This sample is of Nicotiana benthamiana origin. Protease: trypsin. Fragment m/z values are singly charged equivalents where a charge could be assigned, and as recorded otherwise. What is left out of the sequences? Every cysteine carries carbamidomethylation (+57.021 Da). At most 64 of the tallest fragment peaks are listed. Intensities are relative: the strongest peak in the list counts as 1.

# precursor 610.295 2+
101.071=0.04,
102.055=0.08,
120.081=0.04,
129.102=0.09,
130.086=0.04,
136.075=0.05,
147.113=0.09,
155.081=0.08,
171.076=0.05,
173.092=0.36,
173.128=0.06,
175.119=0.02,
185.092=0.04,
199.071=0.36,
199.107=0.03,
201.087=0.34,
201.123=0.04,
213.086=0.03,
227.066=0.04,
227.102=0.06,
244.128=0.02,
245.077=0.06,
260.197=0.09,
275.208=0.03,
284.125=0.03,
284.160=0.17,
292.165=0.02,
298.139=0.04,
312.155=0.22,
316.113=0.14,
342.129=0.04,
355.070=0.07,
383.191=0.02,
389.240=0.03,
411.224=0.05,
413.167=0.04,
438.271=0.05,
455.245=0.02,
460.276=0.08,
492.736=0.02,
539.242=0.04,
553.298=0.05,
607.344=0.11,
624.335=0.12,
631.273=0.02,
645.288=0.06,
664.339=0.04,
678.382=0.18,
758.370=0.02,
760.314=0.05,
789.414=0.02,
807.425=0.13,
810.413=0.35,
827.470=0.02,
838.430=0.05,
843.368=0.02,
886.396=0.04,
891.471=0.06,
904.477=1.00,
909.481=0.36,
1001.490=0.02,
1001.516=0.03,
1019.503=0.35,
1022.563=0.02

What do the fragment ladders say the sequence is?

Precursor (2+) at m/z 610.295: neutral mass 1218.575 Da.

y ladder, starting at 19.018 for water plus a proton, read from the C-terminus:
y1 147.113: +128.095 = K
y2 260.197: +113.084 = L/I
y3 389.240: +129.043 = E
y4 460.276: +71.036 = A
y5 607.344: +147.068 = F
y6 678.382: +71.038 = A
y7 807.425: +129.043 = E
y8 904.477: +97.052 = P
y9 1019.503: +115.026 = D
How far from the last y ion to MH+? 200.08 = a mass that would fit A + E

Reading from the N-terminal end, the b series starts at a proton (1.007):
b2 201.087: +200.080 = a mass that would fit A + E
b3 316.113: +115.026 = D
b4 413.167: +97.054 = P
b(n) 760.314: +347.147 = a gap, left open

That gives {200.080}DPEAFAELK; these steps do not settle the rest. Mass does not tell L from I, so L stands for either.

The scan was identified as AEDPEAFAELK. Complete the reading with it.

AE accounts for the 200.080 gap (calc. 200.080).
Peptide mass: 1218.577 Da (calculated).

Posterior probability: 99%
Interpreted peaks: imm E = 102.06 | imm F = 120.08 | y1-H2O = 129.10 | y1-NH3 = 130.09 | y1 = 147.11 | a2 = 173.09 | internal DP-CO = 185.09 | internal PE-CO = 199.11 | b2 = 201.09 | internal DP = 213.09 | internal ED-H2O = 227.07 | internal PE = 227.10 | internal ED = 245.08 | y2 = 260.20 | internal PEA = 298.14 | b3 = 316.11 | internal EDP = 342.13 | y3 = 389.24 | b4 = 413.17 | y4 = 460.28 | y5 = 607.34 | internal PEAFAE = 645.29 | y6 = 678.38 | b7 = 760.31 | y7-H2O = 789.41 | y7 = 807.43 | y8 = 904.48 | y9-H2O = 1001.49 | y9 = 1019.50